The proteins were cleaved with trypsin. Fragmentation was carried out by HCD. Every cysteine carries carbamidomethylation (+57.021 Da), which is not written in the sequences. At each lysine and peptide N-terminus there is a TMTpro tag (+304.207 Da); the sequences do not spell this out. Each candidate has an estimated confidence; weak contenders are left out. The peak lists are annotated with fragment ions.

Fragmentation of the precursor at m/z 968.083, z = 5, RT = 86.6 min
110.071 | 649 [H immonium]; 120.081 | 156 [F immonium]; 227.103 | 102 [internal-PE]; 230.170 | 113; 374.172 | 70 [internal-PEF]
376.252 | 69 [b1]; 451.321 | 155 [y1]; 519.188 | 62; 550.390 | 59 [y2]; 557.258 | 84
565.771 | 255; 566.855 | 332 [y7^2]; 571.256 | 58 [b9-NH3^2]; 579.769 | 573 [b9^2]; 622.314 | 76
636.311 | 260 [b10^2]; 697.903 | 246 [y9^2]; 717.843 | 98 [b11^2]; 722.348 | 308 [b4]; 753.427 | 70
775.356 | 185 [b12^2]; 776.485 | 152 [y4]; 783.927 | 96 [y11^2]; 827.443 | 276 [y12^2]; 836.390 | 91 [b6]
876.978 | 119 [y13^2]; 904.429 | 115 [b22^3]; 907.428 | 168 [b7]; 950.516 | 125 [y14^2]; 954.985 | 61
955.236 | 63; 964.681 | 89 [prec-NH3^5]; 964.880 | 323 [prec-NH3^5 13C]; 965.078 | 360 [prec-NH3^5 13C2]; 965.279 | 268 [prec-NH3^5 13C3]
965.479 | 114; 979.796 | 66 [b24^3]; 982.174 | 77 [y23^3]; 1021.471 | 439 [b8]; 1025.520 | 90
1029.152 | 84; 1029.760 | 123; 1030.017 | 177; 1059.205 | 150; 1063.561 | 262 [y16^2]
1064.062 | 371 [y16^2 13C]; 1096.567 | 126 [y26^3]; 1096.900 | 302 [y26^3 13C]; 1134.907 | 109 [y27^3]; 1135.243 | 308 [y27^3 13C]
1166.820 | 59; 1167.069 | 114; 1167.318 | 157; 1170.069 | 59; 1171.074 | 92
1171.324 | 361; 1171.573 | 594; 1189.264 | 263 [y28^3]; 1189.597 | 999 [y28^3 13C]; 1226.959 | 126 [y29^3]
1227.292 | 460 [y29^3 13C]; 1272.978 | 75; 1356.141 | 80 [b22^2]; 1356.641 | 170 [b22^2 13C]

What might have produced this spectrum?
{"ACADGGANHLYDLTEGERESFLPEFVSGDFDSIRPEVK": "99%"}

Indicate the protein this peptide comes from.
Thiamine pyrophosphokinase 1 (Tpk1, Q9R0M5, Mus musculus), residues 43 to 80.